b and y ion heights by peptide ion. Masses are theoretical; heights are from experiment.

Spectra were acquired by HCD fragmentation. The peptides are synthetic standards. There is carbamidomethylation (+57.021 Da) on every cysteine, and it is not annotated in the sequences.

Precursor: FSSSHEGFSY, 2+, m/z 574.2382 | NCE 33
<pre>
1000.401[38] y9
966.395[18] b9
913.369[31] y8
879.363[32] b8
826.337[8] y7
739.305[14] y6
732.295[55] b7
675.273[20] b6
602.246[4] y5
546.231[12] b5
457.188[1] y8++
366.651[1] b7++
269.113[64] y2
235.108[27] b2
182.081[100] y1
</pre>

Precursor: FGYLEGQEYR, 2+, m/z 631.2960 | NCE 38
<pre>
1114.516[28] y9
1057.495[14] y8
894.432[66] y7
781.348[100] y6
652.305[95] y5
610.287[1] b5
595.283[6] y4
481.245[1] b4
467.225[8] y3
368.160[28] b3
338.182[43] y2
205.097[28] b2
175.119[24] y1
</pre>

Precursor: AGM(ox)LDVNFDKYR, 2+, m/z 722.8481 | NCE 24
<pre>
1169.595[60] y9
1056.511[100] y8
941.484[100] y7
842.416[80] y6
728.373[20] y5
687.330[40] y11++
658.819[60] y10++
603.281[20] b6
585.301[20] y9++
504.212[40] b5
466.277[40] y3
338.182[20] y2
276.101[60] b3
175.119[40] y1
</pre>

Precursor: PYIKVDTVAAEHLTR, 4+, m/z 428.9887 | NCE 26
<pre>
1112.569[2] y10
1058.588[2] b10
997.543[2] y9
987.551[1] b9
916.514[2] b8
896.495[3] y8
817.445[4] b7
797.426[26] y7
726.912[1] y13++
726.389[15] y6
716.398[2] b6
670.370[33] y12++
662.848[2] b12++
655.352[12] y5
606.323[28] y11++
601.371[2] b5
594.319[4] b11++
556.788[30] y10++
539.298[100] y14+++
529.798[5] b10++
526.310[28] y4
502.302[6] b4
499.275[32] y9++
494.279[9] b9++
484.944[54] y13+++
479.929[2] b13+++
458.761[5] b8++
448.751[36] y8++
447.249[47] y12+++
442.235[21] b12+++
409.226[6] b7++
399.217[97] y7++
389.251[62] y3
374.207[12] b3
363.698[22] y6++
358.703[32] b6++
333.186[2] y9+++
328.180[10] y5++
301.189[12] b5++
299.503[2] y8+++
276.167[30] y2
263.658[51] y4++
261.123[33] b2
251.655[2] b4++
175.119[11] y1
</pre>

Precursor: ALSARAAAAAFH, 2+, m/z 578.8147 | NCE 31
<pre>
1001.553[63] b11
972.501[3] y10
854.484[35] b10
783.447[9] b9
712.410[4] b8
658.331[1] y7
641.373[2] b7
587.294[1] y6
543.296[1] y11++
516.257[2] y5
499.299[1] b5
486.754[3] y10++
445.219[3] y4
427.746[2] b10++
392.227[4] b9++
374.182[6] y3
303.145[21] y2
185.128[3] b2
156.077[100] y1
</pre>

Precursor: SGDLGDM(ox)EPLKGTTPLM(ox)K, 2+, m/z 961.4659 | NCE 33
<pre>
1628.784[6] b16
1549.760[4] y14
1418.647[17] b14
1377.712[4] y12
1317.599[5] b13
1230.676[7] y11
1216.551[2] b12
1159.530[7] b11
1101.634[51] y10
1031.435[9] b10
1004.581[2] y9
918.351[3] b9
891.497[19] y8
889.439[9] y16++
831.926[19] y15++
821.298[26] b8
814.895[2] b16++
775.384[15] y14++
763.402[37] y7
746.873[6] y13++
709.827[2] b14++
706.380[5] y6
692.256[9] b7
689.359[16] y12++
615.842[1] y11++
605.333[15] y5
551.320[7] y10++
545.220[23] b6
504.285[100] y4
430.193[10] b5
407.232[12] y3
373.172[10] b4
294.148[74] y2
260.088[85] b3
147.113[19] y1
145.061[8] b2
</pre>

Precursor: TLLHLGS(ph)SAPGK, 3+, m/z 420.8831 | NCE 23
<pre>
796.360[13] y8
683.276[12] y7
580.297[25] y11++
523.755[100] y10++
467.213[14] y9++
465.282[4] b4
398.684[2] y8++
372.224[10] y4
301.187[9] y3
289.687[1] b5++
215.139[20] b2
147.113[5] y1
</pre>

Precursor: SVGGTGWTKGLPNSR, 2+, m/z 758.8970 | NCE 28
<pre>
1330.686[20] y13
1115.596[20] y10
1044.547[30] b11
872.495[40] y8
771.447[20] y7
665.847[100] y13++
643.352[60] y6
637.336[20] y12++
608.825[10] y11++
558.301[20] y10++
473.247[60] y4
</pre>

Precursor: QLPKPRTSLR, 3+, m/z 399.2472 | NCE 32
<pre>
729.437[1] y6
534.338[4] y9++
477.796[100] y8++
476.283[2] y4
429.269[11] y7++
365.222[25] y6++
288.203[1] y2
242.150[2] b2
175.119[7] y1
</pre>